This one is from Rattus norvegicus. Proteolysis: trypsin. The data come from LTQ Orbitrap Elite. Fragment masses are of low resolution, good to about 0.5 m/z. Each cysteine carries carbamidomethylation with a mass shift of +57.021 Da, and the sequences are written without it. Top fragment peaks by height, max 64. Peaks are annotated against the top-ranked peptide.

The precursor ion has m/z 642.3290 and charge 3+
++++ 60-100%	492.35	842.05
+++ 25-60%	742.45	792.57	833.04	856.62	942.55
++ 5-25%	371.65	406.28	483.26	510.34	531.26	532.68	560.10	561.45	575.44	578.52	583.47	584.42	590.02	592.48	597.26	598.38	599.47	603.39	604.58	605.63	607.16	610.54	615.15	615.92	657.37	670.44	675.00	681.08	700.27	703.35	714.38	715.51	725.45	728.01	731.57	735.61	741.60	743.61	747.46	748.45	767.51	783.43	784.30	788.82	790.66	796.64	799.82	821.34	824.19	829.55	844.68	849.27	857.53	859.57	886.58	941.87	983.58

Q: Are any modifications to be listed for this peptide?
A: No, none.

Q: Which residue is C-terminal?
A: The residue is arginine (R).

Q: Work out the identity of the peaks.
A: 531.26 y4; 742.45 y6; 886.58 y8; 983.58 y9; 492.35 y9²⁺; 670.44 y12²⁺; 728.01 y13²⁺; 792.57 y14²⁺; 842.05 y15²⁺; 714.38 b6; 942.55 b8; 592.48 b11²⁺; 833.04 y15-H2O²⁺; 829.55 y7 or b7; 743.61 y6 13C

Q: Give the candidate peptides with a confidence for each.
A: LEVEDKDLPGSPNWVAR (prob. 0.99)

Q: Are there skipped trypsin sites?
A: Yes, 1; the enzyme did not cut after K6.